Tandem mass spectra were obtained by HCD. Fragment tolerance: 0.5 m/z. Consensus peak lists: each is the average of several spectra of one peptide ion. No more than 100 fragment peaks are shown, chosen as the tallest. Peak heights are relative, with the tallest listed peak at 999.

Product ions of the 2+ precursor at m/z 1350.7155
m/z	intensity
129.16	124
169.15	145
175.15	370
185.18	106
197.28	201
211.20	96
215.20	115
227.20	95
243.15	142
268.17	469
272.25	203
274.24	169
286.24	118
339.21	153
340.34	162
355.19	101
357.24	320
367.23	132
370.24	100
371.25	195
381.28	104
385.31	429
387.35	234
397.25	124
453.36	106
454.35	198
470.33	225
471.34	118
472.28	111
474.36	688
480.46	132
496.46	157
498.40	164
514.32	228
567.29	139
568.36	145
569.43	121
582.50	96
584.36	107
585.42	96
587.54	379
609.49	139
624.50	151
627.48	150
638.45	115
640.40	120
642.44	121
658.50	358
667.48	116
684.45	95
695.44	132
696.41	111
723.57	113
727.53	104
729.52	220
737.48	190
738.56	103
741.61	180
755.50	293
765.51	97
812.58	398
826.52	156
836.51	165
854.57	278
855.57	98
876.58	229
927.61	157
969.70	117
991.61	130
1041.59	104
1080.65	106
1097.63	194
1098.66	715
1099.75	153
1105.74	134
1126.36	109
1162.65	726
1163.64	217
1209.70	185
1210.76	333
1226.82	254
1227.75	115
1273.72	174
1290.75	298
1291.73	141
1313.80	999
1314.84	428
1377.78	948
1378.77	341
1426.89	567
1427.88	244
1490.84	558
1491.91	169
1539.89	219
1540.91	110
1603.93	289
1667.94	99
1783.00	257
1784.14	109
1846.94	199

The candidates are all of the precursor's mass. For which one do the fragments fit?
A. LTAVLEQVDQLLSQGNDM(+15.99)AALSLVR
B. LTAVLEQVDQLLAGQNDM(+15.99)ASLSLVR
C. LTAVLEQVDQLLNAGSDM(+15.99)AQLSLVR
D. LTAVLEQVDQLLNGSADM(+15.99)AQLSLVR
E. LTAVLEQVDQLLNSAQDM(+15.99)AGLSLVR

A, that is, LTAVLEQVDQLLSQGNDM(+15.99)AALSLVR.

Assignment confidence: 99%
Peak annotations:
* 175.15 = y1+
* 197.28 = b2-H2O+
* 215.20 = b2+
* 268.17 = b3-H2O+
* 274.24 = y2+
* 286.24 = b3+
* 357.24 = a4+
* 367.23 = b4-H2O+
* 385.31 = b4+
* 387.35 = y3+
* 470.33 = a5+
* 474.36 = y4+
* 480.46 = b5-H2O+
* 498.40 = b5+
* 587.54 = y5+
* 609.49 = b6-H2O+
* 627.48 = b6+
* 658.50 = y6+
* 727.53 = a7+
* 729.52 = y7+
* 737.48 = b7-H2O+
* 755.50 = b7+
* 826.52 = a8+
* 836.51 = b8-H2O+
* 854.57 = b8+
* 855.57 = b8+ isotope
* 876.58 = y8+
* 969.70 = b9+
* 991.61 = y9+
* 1080.65 = b10-NH3+
* 1097.63 = b10+
* 1105.74 = y10+
* 1162.65 = y11+
* 1163.64 = y11+ isotope
* 1210.76 = b11+
* 1273.72 = y12-NH3+
* 1290.75 = y12+
* 1291.73 = y12+ isotope
* 1377.78 = y13+
* 1378.77 = y13+ isotope
* 1490.84 = y14+
* 1491.91 = y14+ isotope
* 1603.93 = y15+
* 1846.94 = y17+